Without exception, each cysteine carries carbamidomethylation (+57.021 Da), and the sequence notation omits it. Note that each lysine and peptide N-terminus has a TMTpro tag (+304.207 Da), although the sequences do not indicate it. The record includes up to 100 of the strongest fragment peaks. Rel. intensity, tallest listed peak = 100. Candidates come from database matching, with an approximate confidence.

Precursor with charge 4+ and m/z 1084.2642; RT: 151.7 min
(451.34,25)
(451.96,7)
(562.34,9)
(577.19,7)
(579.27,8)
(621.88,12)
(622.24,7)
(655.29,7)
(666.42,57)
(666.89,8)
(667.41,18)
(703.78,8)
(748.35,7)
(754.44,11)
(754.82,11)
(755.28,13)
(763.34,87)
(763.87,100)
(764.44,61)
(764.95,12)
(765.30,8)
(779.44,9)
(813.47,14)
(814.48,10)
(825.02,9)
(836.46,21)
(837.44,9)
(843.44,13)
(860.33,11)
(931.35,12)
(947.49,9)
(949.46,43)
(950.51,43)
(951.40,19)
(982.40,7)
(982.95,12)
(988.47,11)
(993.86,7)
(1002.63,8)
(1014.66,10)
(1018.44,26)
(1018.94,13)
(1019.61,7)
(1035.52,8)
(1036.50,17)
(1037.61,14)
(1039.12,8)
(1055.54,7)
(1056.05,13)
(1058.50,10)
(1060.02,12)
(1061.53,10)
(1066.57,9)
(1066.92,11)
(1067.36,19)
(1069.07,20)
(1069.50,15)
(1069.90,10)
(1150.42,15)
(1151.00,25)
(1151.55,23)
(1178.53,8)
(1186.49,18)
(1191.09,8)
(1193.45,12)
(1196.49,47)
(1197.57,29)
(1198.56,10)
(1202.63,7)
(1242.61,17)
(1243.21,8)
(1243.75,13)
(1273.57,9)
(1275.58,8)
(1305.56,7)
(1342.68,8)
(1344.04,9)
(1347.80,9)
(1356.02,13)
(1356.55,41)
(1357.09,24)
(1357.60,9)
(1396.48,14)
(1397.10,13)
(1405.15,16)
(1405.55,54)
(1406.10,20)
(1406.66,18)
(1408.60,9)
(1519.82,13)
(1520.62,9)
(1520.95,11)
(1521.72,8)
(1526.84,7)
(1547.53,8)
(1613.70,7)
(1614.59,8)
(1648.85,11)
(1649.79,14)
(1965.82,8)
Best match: TLDSDISCPLLESDLAYS[+79.9663]DDDVPSVYENGLSQK [low, 55%]; alternatively TLDSDISCPLLES[+79.9663]DLAYSDDDVPSVYENGLSQK [very low, 20%]; alternatively TLDSDISCPLLESDLAYSDDDVPS[+79.9663]VYENGLSQK [very low, 10%]; alternatively TLDSDISCPLLESDLAY[+79.9663]SDDDVPSVYENGLSQK [very low, 10%]
The fragments leave the site open.
Organism: Homo sapiens
Precursor neutral mass: 4333.028 Da
Ions assigned under the best match: 451.34 is y1, 579.27 is y2, 666.42 is y3, 779.44 is y4, 836.46 is y5, 950.51 is y6, 1242.61 is y8, 621.88 is y8++, 763.87 is y11++, 1069.07 is y16++, 1151.00 is y17++, 1186.49 is y18++, 1344.04 is y21++, 1408.60 is y22++, 1649.79 is y26++, 949.46 is b6, 1036.50 is b7, 1196.49 is b8, 703.78 is b10++, 1519.82 is b11, 1648.85 is b12, 1405.55 is b22++, 562.34 is y2-NH3, 1061.53 is y7-H2O, 1178.53 is b8-H2O, 1275.58 is b9-H2O, 1356.55 is b22-H3PO4++, 1018.44 is b16++ or b7-H2O, 837.44 is y5 M+1, 951.40 is y6 M+1, 1197.57 is b8 M+1

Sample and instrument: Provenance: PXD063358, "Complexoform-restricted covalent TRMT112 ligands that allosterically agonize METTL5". Taxon: Homo sapiens. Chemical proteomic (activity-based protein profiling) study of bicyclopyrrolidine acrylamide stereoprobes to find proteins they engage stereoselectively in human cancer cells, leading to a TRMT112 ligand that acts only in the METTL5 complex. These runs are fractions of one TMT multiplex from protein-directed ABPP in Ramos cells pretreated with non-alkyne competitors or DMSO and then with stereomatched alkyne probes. The peptides come from proteins digested with trypsin. Fragmentation by CID. Fragment masses are of low resolution, good to about 0.5 m/z.